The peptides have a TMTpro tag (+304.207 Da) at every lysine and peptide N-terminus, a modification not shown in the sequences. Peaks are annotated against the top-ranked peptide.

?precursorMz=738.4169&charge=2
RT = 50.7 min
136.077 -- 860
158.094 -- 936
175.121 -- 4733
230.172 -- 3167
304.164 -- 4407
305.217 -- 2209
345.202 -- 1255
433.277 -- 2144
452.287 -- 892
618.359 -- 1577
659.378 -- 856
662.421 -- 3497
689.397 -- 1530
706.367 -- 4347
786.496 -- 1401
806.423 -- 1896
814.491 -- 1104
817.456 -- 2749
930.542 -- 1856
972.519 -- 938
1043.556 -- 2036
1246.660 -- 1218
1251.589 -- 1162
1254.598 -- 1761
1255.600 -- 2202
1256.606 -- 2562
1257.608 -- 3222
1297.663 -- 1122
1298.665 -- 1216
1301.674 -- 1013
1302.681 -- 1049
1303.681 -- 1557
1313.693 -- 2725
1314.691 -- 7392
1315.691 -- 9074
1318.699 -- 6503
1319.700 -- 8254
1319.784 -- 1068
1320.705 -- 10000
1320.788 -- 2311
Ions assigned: 175.12 y1 +R; 304.16 y2 +E; 659.38 y5 +LLE; 972.52 y8 +NAQ; 1043.56 y9 +A; 433.28 b1 +Q; 618.36 b3 +AN; 689.40 b4 +A; 817.46 b5 +Q; 930.54 b6 +L; 158.09 y1-NH3; 305.22 cleaved tag
Ranked matches:
1. QANAQLLEER (prob. 99%)
Modified residues: only the fixed ones | Chemical formula: C56[13C]7H107N17[15N]2O21 | Intensity explained: 24% | Bond coverage: 8 of 9 | Organism: Mus musculus | Measured neutral mass: 1474.819 Da

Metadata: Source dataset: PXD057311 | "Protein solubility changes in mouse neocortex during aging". Derived from Mus musculus. Neocortex tissue fractions run on short gels, in-gel trypsin digestion, TMT 18-plex labelling, pooling, basic pH reverse phase fractionation, nano C18 LC-MS/MS (90 min gradient) in data-dependent HCD mode on an Orbitrap. Sample conditions: run type: fraction series; material: neocortex; fraction: basic pH fraction 42. The sample was digested using trypsin. Instrument: Orbitrap Exploris 480 (fragmentation by HCD).